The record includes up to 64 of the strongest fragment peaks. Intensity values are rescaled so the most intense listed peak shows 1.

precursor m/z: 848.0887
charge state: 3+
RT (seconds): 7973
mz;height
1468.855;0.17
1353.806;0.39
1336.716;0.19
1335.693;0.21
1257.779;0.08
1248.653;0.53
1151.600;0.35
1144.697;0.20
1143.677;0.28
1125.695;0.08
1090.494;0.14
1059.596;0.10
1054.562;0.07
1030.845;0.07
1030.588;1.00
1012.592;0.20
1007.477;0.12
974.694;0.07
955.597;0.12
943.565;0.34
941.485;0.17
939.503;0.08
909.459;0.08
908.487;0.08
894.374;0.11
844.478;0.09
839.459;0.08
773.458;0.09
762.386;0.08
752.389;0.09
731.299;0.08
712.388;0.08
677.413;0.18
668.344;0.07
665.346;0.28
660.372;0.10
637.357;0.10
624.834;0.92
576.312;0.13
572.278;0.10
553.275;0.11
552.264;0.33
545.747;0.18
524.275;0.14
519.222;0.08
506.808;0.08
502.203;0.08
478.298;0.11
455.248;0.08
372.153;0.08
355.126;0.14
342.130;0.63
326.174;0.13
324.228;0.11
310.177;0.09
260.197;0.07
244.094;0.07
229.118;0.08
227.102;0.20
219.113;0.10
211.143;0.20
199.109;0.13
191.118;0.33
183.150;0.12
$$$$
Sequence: QDQFPDYLTVSPPIGDLQAFYK
Posterior probability: 99%
Chemical formula: C119H172N26O36 | Precursor error: +0.6 ppm | Explained intensity: 29% | Bonds covered: 11 of 21 | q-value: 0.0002 | Neutral mass: 2541.244 Da
Matched peaks:
ion	m/z
y11²⁺	624.834
y11	1248.653
y10	1151.600
y12	1335.693
y8	941.485
b3-NH3	355.126
b9-H2O	1090.494
y10²⁺	576.312
b7	894.374
y2	310.177
y6-NH3	752.389
b6	731.299
b3	372.153
b4	519.222
y12²⁺	668.344
y9	1054.562
b2	244.094

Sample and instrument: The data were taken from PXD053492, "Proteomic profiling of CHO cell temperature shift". Taxon: Cricetulus griseus. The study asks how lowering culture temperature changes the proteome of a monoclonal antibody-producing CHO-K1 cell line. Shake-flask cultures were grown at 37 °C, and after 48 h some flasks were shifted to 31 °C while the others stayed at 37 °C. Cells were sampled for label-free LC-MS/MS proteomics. Conditions of this sample: strain: CHO-K1 (monoclonal antibody producing); material: cells; medium: SFM-II; treatment: 37 °C (no shift). Protease used: trypsin. Peptides were fragmented with HCD and the spectra were recorded on Orbitrap Eclipse.